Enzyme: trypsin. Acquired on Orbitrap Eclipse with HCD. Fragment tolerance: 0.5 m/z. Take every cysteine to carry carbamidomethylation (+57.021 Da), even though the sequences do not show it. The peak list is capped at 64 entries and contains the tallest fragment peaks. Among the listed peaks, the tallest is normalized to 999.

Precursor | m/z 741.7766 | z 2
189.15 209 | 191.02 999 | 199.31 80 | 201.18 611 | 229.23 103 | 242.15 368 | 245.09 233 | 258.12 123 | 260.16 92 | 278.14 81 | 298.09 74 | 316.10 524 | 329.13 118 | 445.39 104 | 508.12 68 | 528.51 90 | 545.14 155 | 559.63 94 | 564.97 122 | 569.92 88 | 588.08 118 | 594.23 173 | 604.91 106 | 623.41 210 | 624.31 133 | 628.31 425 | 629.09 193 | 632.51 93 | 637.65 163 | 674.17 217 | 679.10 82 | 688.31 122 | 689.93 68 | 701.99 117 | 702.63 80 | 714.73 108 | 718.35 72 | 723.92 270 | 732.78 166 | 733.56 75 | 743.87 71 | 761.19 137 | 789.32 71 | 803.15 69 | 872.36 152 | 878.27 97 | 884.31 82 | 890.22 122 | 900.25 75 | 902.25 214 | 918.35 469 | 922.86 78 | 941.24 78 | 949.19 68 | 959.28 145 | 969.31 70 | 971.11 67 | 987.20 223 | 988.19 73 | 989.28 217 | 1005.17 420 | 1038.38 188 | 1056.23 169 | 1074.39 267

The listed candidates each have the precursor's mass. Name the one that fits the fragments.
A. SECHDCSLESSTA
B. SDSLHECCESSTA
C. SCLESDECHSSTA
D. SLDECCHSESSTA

SLDECCHSESSTA, labeled D. b and y ions matched in the spectrum: 7 for A, 4 for B, 3 for C and 12 for D.

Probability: 99%
Assignments:
y2	191.02
y3	278.14
y7	718.35
y8	878.27
y9	1038.38
b2	201.18
b3	316.10
b7	902.25
b8	989.28
b3-H2O	298.09
b7-H2O	884.31
prec-H2O++	732.78